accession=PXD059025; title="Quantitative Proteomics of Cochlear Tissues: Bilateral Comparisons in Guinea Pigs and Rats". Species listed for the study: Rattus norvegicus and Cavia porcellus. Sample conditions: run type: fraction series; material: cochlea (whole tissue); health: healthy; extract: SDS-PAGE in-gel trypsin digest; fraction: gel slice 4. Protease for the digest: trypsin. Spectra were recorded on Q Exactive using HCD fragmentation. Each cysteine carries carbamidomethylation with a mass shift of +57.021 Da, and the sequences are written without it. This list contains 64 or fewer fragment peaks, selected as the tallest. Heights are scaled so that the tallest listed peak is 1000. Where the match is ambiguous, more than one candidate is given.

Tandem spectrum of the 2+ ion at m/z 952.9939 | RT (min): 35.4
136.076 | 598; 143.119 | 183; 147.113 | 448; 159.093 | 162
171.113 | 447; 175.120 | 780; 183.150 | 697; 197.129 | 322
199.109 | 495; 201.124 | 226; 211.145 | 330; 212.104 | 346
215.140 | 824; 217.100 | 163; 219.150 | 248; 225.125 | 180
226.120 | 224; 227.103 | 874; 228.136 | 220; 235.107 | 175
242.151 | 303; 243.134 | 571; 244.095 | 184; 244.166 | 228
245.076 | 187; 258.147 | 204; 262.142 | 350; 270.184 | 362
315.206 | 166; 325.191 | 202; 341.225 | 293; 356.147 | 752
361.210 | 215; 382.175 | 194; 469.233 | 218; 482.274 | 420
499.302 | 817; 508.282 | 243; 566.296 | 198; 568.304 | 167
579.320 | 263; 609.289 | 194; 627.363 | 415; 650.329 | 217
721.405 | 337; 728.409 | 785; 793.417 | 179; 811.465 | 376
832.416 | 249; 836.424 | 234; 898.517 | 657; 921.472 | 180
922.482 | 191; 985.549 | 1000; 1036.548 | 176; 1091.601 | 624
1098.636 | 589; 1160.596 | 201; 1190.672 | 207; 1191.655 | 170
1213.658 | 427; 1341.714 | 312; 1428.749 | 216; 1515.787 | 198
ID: ELFSSGADLSGITGAPNLR
Probability: 99%
Mods: none | Calculated mass: 1903.9640 Da | Mass error: +4.9 ppm | Bonds covered: 12 of 18 | Precursor neutral mass: 1903.973 Da
Fragment ions: 985.549 = y10 | 215.140 = a2 | 499.302 = y4 | 728.409 = y7 | 175.120 = y1 | 898.517 = y9 | 1098.636 = y11 | 243.134 = b2 | 1213.658 = y12 | 482.274 = y4-NH3 | 627.363 = y6 | 1341.714 = y14 | 226.120 = GAP internal | 1428.749 = y15 | 258.147 = LSG internal | 325.191 = PNL internal | 1515.787 = y16 | 244.095 = GAD internal | 225.125 = b2-H2O